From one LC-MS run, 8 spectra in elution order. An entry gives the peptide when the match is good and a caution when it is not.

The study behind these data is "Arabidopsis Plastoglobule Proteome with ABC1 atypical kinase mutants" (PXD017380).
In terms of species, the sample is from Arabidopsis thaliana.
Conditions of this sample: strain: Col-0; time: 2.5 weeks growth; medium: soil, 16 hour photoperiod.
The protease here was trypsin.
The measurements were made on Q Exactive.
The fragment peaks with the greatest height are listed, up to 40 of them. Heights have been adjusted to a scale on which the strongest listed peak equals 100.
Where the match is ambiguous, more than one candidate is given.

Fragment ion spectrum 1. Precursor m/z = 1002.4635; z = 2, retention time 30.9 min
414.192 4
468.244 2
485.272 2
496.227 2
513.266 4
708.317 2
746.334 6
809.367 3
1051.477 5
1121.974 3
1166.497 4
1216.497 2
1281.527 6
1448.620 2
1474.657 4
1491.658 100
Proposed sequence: ADLNVPLDDNQTTTDDTR - weak
Fragment matches:
m/z 485.272: a5
m/z 513.266: b5
m/z 708.317: y6
m/z 746.334: y13++
m/z 809.367: y7
m/z 1051.477: y9
m/z 1166.497: y10
m/z 1281.527: y11
m/z 1491.658: y13

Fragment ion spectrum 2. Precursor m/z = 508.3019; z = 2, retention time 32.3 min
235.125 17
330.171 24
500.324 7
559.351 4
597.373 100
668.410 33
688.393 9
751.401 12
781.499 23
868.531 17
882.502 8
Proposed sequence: FSLAPLVP(ox)R - moderate or FSLAP(ox)LVPR - very weak
Fragment matches (best match):
m/z 500.324: y4
m/z 597.373: y5
m/z 668.410: y6
m/z 781.499: y7
m/z 868.531: y8

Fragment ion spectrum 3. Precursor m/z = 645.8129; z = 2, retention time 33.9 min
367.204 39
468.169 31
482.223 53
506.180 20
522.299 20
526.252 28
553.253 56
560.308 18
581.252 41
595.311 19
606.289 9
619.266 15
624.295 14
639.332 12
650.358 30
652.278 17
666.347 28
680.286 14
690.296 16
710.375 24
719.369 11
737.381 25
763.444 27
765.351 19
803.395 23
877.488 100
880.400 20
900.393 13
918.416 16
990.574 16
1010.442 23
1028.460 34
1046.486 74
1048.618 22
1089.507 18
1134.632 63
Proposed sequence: SLGADLAIDYTK + an aluminium ion in place of three protons (+23.958 Da) (site open) - weak
Fragment matches:
m/z 468.169: b5
m/z 526.252: y4
m/z 581.252: b6
m/z 639.332: y5
m/z 710.375: y6
m/z 880.400: b9

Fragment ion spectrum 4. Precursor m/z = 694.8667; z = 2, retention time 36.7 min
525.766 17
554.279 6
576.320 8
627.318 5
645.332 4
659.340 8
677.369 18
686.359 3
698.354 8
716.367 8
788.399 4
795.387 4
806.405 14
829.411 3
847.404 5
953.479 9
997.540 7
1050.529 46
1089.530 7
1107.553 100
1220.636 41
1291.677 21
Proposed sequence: PAIGPFETLAMNK - very strong
Fragment matches:
m/z 525.766: y9++
m/z 554.279: y10++
m/z 576.320: y5
m/z 659.340: internal-PFETLA
m/z 677.369: y6
m/z 686.359: precursor-NH3++
m/z 788.399: y7-H2O
m/z 806.405: y7
m/z 953.479: y8
m/z 997.540: b10
m/z 1050.529: y9
m/z 1089.530: y10-H2O
m/z 1107.553: y10
m/z 1220.636: y11
m/z 1291.677: y12

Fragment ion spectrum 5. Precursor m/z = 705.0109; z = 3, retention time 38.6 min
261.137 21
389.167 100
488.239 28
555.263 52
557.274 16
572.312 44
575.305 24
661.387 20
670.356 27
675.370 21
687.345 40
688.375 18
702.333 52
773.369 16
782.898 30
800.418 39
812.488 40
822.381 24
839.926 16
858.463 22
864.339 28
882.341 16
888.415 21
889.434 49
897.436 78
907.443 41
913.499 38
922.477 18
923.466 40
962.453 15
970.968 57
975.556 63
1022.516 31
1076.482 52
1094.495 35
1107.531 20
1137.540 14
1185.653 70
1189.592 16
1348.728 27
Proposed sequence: ATFDNSEYSK(cam)LIDYYVK - moderate
Fragment matches:
m/z 572.312: y4
m/z 687.345: y5
m/z 782.898: y12++
m/z 800.418: y6
m/z 839.926: y13++
m/z 888.415: y14-H2O++
m/z 897.436: y14++
m/z 913.499: y7
m/z 962.453: y15-NH3++
m/z 970.968: y15++
m/z 1185.653: y9
m/z 1348.728: y10

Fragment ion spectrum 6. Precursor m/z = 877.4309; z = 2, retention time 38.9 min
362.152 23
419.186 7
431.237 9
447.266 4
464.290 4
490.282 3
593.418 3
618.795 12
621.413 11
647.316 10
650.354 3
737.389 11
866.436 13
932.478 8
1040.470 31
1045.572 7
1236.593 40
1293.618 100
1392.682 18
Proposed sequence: FDVVGPVC(pam)ESADFLGK - strong
Fragment matches:
m/z 447.266: y4-NH3
m/z 464.290: y4
m/z 618.795: y11++
m/z 647.316: y12++
m/z 650.354: y6
m/z 737.389: y7
m/z 866.436: y8
m/z 1040.470: y9
m/z 1236.593: y11
m/z 1293.618: y12
m/z 1392.682: y13

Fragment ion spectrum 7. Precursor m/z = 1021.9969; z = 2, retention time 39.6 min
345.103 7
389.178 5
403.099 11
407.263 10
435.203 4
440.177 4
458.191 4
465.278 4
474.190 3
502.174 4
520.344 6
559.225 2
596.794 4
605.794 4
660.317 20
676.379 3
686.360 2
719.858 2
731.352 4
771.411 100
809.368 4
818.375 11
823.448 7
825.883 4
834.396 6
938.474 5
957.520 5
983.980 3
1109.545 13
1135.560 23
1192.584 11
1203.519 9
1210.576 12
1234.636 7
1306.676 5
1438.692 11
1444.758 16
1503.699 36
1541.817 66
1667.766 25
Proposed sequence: DGDDVPPLVIGFSAPQGC(pam)GK - very weak
Fragment matches:
m/z 407.263: internal-VPPL
m/z 435.203: y4
m/z 502.174: b5
m/z 660.317: y6
m/z 731.352: y7
m/z 771.411: y15++
m/z 809.368: b8
m/z 1135.560: y11
m/z 1234.636: y12
m/z 1444.758: y14
m/z 1541.817: y15

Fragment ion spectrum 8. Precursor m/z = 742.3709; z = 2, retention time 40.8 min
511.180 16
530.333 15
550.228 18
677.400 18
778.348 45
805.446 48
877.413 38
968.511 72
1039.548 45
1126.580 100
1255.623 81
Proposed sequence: DIESAYW(diox)ELVVK - very weak
Fragment matches:
m/z 511.180: internal-YW(diox)E
m/z 805.446: y6
m/z 968.511: y7
m/z 1039.548: y8
m/z 1126.580: y9
m/z 1255.623: y10